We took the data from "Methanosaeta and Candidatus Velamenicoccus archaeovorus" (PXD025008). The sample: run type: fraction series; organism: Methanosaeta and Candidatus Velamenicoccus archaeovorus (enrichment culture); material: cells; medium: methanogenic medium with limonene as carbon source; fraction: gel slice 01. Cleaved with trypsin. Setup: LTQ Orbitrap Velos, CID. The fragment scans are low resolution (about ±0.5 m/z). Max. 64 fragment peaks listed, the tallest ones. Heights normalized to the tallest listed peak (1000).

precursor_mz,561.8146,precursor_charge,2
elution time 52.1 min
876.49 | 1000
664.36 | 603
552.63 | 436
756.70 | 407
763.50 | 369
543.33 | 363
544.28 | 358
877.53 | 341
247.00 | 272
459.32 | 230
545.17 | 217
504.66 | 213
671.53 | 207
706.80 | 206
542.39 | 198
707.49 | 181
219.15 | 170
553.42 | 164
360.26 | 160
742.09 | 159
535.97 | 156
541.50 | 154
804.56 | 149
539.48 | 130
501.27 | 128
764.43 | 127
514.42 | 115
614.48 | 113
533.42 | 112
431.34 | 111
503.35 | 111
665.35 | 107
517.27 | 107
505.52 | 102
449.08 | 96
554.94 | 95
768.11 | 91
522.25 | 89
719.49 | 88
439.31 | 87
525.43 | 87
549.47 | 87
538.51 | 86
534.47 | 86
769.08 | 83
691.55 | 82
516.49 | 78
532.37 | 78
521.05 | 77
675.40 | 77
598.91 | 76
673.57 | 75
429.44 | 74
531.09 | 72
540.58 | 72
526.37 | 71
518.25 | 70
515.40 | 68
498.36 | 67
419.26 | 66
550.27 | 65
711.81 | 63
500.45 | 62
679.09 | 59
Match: FVLVTGMEVK
Certainty: 0.90
Molecular formula: C52H87N11O14S; Theoretical neutral mass: 1121.6155 Da; Error: -0.7 ppm; Share of listed intensity explained: 35%; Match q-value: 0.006; Neutral mass: 1121.615 Da
Peak identities: 876.49 y_8 | 664.36 y_6 | 552.63 precursor-18^2 | 763.50 y_7 | 459.32 b_4 | 542.39 b_5-18 | 219.15 a_2 | 360.26 b_3 | 764.43 y_7 M+1 | 431.34 a_4 | 665.35 y_6 M+1 | 532.37 a_5